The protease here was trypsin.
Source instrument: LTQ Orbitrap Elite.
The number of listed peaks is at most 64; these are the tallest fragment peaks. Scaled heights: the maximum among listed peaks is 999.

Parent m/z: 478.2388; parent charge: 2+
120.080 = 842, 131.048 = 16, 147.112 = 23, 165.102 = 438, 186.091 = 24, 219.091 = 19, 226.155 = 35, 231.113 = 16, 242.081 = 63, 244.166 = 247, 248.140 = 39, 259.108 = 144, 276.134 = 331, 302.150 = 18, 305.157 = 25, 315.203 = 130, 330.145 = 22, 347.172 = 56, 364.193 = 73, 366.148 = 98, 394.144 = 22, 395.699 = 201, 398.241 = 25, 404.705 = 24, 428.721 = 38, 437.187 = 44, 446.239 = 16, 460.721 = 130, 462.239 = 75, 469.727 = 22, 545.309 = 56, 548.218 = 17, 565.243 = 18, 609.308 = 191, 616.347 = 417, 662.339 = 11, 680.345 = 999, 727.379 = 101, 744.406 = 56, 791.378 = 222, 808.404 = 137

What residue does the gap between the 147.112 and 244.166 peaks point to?
The spacing of 97.054 matches proline (P), whose residue mass is 97.053.

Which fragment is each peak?
y1 +K 147.112
y2 +P 244.166
y3 +A 315.203
y4 +M[+15.9949] 462.239
y5 +F 609.308
y5^2+ 305.157
y6 +A 680.345
y7 +Q 808.404
y7^2+ 404.705
b2 +FQ 276.134
b3 +A 347.172
y2-18 226.155
y4-64 398.241
y5-64 545.309
y6-64 616.347
y7-64 744.406
y7-17 791.378
b2-17 259.108
b3-17 330.145
a2 248.140
p-64^2+ 446.239
p-17^2+ 469.727
AFM[+15.9949] internal 366.148
AFM[+15.9949]A internal 437.187
F immonium 120.080

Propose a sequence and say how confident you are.
FQAFM[+15.9949]APK (0.99)

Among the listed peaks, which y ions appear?
y1, y2, y3, y4, y5, y6 and y7.